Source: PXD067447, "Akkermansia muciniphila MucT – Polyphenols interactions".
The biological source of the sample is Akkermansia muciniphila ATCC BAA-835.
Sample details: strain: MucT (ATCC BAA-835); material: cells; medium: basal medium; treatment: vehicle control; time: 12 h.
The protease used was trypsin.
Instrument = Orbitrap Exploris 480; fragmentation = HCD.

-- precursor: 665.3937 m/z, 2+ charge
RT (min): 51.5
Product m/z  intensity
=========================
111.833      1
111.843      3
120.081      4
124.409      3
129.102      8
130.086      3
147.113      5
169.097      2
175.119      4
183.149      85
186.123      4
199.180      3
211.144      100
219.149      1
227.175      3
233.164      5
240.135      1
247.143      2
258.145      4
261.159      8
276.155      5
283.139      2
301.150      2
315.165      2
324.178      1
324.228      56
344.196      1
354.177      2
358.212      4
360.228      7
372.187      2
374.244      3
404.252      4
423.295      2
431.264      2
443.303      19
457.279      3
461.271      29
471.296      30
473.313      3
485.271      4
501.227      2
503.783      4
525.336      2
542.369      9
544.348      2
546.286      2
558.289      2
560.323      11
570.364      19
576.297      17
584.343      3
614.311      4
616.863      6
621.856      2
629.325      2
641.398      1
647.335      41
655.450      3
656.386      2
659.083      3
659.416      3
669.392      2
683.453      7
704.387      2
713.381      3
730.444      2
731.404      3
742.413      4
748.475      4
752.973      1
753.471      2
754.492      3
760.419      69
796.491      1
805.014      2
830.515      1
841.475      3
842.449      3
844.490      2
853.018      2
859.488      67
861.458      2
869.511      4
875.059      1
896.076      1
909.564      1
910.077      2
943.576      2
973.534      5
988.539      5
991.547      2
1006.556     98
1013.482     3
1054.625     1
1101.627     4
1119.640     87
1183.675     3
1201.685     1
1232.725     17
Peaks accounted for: 120.081 [imm F], 129.102 [y1-H2O], 130.086 [y1-NH3], 147.113 [y1], 183.149 [a2], 186.123 [internal-GK], 199.180 [internal-LL-CO], 211.144 [b2], 219.149 [internal-FV-CO], 227.175 [internal-LL], 233.164 [internal-LF-CO], 247.143 [internal-FV], 258.145 [y2-H2O], 261.159 [internal-LF], 276.155 [y2], 301.150 [internal-DGK], 315.165 [y6-H2O^2], 324.228 [b3], 360.228 [internal-LFV], 372.187 [internal-ADGK], 374.244 [internal-LLF], 404.252 [y3], 431.264 [internal-FVLA], 443.303 [a4], 461.271 [y4], 471.296 [b4], 473.313 [internal-LLFV], 503.783 [y9^2], 542.369 [a5], 558.289 [y5-H2O], 560.323 [y10^2], 570.364 [b5], 576.297 [y5], 616.863 [y11^2], 629.325 [y6-H2O], 647.335 [y6], 655.450 [a6], 656.386 [parent-H2O^2], 683.453 [b6], 742.413 [y7-H2O], 754.492 [b7], 760.419 [y7], 841.475 [y8-H2O], 859.488 [y8], 869.511 [b8], 988.539 [y9-H2O], 1006.556 [y9], 1054.625 [b10], 1101.627 [y10-H2O], 1119.640 [y10], 1183.675 [b11], 1232.725 [y11]
Possible peptides: {"PLLFVLADGKEK": "99%"}
Mods: none; Molecular formula: C63H104N14O17; Calculated monoisotopic mass: 1328.7704 Da; Intensity explained: 89%; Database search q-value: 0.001; From protein: Transcriptional regulator, MarR family with acetyltransferase activity (Amuc_0834, B2UQD2); Location: 44-55; Precursor neutral mass: 1328.773 Da